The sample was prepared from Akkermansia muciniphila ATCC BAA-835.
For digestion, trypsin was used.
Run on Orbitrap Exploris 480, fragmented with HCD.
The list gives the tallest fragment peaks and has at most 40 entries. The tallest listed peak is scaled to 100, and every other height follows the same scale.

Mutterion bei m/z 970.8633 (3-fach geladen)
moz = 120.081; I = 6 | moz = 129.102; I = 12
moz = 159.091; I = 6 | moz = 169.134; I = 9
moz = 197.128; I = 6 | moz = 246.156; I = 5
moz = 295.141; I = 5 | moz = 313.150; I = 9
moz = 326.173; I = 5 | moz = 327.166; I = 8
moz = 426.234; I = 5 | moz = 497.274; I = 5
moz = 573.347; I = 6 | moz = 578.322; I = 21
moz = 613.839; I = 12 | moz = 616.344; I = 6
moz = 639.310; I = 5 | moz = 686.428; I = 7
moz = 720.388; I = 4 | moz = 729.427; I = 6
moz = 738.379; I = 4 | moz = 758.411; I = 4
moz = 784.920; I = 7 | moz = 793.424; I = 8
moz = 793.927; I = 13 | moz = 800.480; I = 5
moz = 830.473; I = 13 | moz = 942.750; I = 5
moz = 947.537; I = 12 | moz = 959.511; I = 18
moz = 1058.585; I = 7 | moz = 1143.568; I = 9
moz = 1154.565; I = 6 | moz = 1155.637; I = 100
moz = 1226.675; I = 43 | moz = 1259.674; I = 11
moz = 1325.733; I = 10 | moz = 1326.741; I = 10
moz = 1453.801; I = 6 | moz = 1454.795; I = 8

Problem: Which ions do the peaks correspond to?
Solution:
y2 +AR 246.156
y5 +QEI 616.344
y6 +L 729.427
y7 +T 830.473
y8 +E 959.511
y9 +V 1058.585
y10 +P 1155.637
y10^2 578.322
y11 +A 1226.675
y11^2 613.839
y12 +V 1325.733
y14 +GA 1453.801
b5 573.347
b6 +L 686.428
b8 +NF 947.537
b11 +PTN 1259.674
b15^2 793.424
b13-H2O^2 720.388
int(PV-CO) 169.134
int(PV) 197.128
int(PTN-H2O) 295.141
int(PTN) 313.150
int(PVE) 326.173
int(PTGA) 327.166
int(PTGAV) 426.234
int(PTGAVA) 497.274
F immonium 120.081
b15^2 13C 793.927
y12 13C 1326.741
y14 13C 1454.795

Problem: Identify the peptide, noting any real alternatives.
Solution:
* TKVLMLNFPTNPTGAVAPVETLQEIAR (98%)

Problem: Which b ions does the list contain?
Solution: b5, b6, b8, b11 and b15.

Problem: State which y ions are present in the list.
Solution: y2, y5, y6, y7, y8, y9, y10, y11, y12 and y14.

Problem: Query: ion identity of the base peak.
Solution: m/z 1155.637, ion y10, the last 10 residues (PVETLQEIAR), charge 1+.

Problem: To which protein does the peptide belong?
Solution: Aminotransferase (Amuc_1771, B2UMN3), residues 167 to 193.